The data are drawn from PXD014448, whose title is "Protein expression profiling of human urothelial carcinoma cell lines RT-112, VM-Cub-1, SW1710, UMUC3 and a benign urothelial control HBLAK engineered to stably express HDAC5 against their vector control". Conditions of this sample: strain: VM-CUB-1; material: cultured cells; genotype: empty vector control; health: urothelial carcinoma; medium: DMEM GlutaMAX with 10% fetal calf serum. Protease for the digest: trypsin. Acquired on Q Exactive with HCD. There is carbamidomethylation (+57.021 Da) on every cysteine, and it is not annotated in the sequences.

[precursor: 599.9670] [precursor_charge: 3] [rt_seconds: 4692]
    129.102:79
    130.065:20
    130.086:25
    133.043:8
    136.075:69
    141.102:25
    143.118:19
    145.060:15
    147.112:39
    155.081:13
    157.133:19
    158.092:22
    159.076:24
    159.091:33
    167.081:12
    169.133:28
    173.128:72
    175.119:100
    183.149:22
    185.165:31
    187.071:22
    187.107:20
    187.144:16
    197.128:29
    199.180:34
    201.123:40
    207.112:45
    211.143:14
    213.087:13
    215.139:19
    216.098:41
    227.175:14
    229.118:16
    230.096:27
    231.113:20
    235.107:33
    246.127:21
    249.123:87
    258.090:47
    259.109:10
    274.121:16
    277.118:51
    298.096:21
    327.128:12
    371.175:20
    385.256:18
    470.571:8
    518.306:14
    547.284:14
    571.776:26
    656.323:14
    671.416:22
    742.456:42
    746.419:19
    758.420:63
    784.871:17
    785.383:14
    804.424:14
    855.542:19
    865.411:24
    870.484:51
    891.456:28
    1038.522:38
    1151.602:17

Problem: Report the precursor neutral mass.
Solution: (m/z − 1.00728) × 3 = 1796.879 Da.

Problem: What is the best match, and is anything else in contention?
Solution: EFIPCIFSSGIKEDR
Match confidence: very strong, 99%

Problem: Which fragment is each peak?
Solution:
| m/z | ion |
|---|---|
| 133.043 | imm. C(cam) |
| 158.092 | y(1)-NH3 |
| 175.119 | y(1) |
| 249.123 | a(2) |
| 259.109 | b(2)-H2O |
| 277.118 | b(2) |
| 371.175 | internal IPC |
| 547.284 | y(4) |
| 656.323 | y(11)²⁺ |
| 804.424 | y(7) |
| 891.456 | y(8) |
| 1038.522 | y(9) |
| 1151.602 | y(10) |

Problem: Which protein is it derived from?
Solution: Nucleolar pre-ribosomal-associated protein 1 (URB1, O60287), residues 222 to 236.

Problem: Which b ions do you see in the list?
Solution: b2.